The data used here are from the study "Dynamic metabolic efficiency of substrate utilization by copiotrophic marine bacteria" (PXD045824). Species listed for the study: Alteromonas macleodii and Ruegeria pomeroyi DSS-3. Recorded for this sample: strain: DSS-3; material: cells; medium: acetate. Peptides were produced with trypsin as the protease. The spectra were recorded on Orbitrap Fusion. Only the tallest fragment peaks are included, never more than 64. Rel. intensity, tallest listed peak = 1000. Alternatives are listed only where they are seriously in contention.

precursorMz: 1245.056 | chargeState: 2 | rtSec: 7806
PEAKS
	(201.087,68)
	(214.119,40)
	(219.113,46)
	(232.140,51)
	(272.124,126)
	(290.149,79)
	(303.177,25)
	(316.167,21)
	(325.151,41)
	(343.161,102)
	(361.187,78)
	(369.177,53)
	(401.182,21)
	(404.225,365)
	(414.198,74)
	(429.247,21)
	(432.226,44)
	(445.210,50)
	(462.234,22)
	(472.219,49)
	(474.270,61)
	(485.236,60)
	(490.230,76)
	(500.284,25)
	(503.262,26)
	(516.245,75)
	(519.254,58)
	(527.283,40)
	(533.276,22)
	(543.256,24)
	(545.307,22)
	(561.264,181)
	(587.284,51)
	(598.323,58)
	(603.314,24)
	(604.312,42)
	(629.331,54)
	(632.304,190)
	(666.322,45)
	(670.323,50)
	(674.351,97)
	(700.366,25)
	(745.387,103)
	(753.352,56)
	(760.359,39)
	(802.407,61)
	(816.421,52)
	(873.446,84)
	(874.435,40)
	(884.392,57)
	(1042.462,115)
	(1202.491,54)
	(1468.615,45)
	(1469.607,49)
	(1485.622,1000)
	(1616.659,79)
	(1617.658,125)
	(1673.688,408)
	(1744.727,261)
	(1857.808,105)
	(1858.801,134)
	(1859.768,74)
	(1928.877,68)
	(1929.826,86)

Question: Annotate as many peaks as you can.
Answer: [(201.087, "int. AE"), (214.119, "b(3)"), (219.113, "int. AF"), (232.140, "y(2)"), (272.124, "int. AAE"), (290.149, "int. AFA"), (303.177, "y(3)"), (325.151, "b(4)-H2O"), (343.161, "b(4)"), (404.225, "y(4)"), (414.198, "b(5)"), (519.254, "y(5)"), (543.256, "b(6)-H2O"), (561.264, "b(6)"), (604.312, "a(7)"), (632.304, "b(7)"), (666.322, "y(6)"), (745.387, "b(8)"), (753.352, "y(7)"), (816.421, "b(9)"), (873.446, "b(10)"), (884.392, "y(8)"), (1042.462, "y(10)"), (1202.491, "y(11)"), (1485.622, "y(13)"), (1616.659, "y(14)"), (1617.658, "y(14) M+1"), (1673.688, "y(15)"), (1744.727, "y(16)"), (1857.808, "y(17)"), (1858.801, "y(17) M+1")]

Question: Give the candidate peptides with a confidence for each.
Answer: {"AAAEAFALAGMPWC[Carbamidomethyl]GTMSFDTAGR": "firm"}

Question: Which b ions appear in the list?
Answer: b3, b4, b5, b6, b7, b8, b9 and b10.